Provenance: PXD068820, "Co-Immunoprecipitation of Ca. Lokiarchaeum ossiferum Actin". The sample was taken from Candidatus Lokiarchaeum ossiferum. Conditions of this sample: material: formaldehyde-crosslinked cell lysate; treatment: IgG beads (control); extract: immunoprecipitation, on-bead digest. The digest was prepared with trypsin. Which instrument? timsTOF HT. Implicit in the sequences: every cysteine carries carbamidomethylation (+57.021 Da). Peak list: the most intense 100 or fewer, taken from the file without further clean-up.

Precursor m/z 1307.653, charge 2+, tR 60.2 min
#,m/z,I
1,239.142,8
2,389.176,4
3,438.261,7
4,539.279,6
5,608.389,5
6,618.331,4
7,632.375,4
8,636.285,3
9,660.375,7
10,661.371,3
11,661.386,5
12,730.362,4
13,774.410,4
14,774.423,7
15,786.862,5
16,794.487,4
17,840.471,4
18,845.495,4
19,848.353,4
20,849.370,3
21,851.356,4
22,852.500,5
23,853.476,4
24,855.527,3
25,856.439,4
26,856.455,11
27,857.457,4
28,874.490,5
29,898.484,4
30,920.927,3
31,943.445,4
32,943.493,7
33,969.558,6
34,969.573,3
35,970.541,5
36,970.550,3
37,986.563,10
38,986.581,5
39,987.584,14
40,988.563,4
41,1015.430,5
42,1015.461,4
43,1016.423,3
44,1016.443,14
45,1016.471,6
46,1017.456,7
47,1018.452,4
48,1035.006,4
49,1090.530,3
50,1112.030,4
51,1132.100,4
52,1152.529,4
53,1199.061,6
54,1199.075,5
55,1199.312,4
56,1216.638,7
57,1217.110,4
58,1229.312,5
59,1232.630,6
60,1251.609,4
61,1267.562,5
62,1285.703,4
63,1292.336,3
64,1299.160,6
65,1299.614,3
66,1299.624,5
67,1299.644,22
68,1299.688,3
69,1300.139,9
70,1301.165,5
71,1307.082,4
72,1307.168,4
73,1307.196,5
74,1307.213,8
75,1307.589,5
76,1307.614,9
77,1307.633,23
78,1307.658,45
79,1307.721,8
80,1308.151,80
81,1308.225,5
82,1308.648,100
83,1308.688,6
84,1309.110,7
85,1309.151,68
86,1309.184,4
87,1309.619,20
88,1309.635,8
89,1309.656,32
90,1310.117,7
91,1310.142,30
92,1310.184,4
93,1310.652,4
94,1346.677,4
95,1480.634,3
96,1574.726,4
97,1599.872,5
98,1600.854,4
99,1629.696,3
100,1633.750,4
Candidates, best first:
#1 FTANIINVIGPETDIPAPDMN[+0.9840]TGGR: 50%
Assigned peaks: [(636.285, "y6"), (848.353, "y8"), (1016.443, "y10"), (920.927, "y18^2"), (660.375, "b6"), (774.410, "b7"), (986.563, "b9"), (856.455, "b8-NH3"), (969.558, "b9-NH3"), (632.375, "a6"), (1307.633, "p^2"), (857.457, "b8-NH3 iso1")]